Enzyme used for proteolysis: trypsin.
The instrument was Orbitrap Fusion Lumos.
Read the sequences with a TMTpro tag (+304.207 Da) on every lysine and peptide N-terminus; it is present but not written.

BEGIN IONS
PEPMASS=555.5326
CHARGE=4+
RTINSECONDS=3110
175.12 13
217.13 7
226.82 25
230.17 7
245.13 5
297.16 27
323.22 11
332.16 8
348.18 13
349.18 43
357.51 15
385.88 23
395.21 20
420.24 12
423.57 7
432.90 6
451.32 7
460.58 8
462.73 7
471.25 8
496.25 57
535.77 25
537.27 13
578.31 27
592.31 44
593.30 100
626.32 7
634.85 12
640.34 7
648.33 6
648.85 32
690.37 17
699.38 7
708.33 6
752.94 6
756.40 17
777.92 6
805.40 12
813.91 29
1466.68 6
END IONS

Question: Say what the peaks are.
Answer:
175.12 y1
245.13 y2-NH3
297.16 y5^2
332.16 y3-NH3
349.18 y3
357.51 b6^3
395.21 b7^3
420.24 b1
432.90 b8^3
462.73 b5-NH3^2
471.25 b5^2
496.25 y4
535.77 b6^2
592.31 b7^2
593.30 y5
640.34 b8-NH3^2
648.33 b3
648.85 b8^2
690.37 b9-H2O^2
699.38 b9^2
708.33 y6
756.40 b10^2
805.40 b11-NH3^2
813.91 b11^2

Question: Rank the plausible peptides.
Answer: DNNHRELLTNDPFSSR
Est. probability: 99%

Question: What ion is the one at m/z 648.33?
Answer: m/z 648.33 represents b3, namely the first 3 residues (DNN), charge 1+.

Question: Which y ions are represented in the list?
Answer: y1, y3, y4, y5 and y6.